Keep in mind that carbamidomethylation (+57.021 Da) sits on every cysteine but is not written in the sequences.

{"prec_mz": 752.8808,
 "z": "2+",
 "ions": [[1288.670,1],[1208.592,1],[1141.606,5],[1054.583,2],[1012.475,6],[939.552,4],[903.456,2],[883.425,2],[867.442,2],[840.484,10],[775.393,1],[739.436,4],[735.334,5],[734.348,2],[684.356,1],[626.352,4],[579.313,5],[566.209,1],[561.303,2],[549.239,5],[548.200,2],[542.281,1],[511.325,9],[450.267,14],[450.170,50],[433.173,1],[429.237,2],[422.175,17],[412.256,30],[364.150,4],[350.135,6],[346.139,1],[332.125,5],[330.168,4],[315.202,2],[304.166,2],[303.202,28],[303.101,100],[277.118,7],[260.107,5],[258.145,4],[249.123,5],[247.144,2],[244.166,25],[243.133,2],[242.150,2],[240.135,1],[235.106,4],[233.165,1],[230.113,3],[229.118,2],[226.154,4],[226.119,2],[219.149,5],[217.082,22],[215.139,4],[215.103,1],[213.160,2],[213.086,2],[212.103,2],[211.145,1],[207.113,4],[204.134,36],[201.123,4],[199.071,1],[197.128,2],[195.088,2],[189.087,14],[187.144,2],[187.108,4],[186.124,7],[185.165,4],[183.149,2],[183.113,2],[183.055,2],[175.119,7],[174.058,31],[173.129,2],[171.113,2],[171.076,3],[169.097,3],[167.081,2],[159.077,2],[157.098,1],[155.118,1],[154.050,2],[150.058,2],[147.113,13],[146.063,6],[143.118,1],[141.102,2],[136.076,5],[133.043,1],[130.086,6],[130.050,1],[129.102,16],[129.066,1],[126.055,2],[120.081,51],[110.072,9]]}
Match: SEFSDVTLDVPAPK
ID confidence: 0.99
Modifications: none; Calculated mass: 1503.7457 Da; Error: +0.9 ppm; Cleavages seen: 12 of 13; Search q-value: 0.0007; Species: Spodoptera frugiperda
Fragment annotation:
ion	m/z
immonium F	120.08
y1-H2O	129.10
y1-NH3	130.09
y1	147.11
a2	189.09
b2-H2O	199.07
b2	217.08
y2-H2O	226.15
y2	244.17
y3	315.20
internal-TLD	330.17
internal-FSD-H2O	332.13
b3-H2O	346.14
internal-FSD	350.14
b3	364.15
y4	412.26
internal-DVTL	429.24
b4-H2O	433.17
y5	511.33
b5-H2O	548.20
b5	566.21
y6	626.35
y7	739.44
y8	840.48
y9	939.55
y10	1054.58
y11	1141.61
y12	1288.67

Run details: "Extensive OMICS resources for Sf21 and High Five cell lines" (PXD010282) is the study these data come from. Organisms in this study: Spodoptera frugiperda and Trichoplusia ni. Conditions of this sample: strain: Sf21; material: cells; extract: tryptic peptides, high pH reversed-phase prefractionated; method: MaxQuant Andromeda peak list, HCD FTMS. The protease used was trypsin. Charge deconvolution was applied to those fragments whose charge was readable.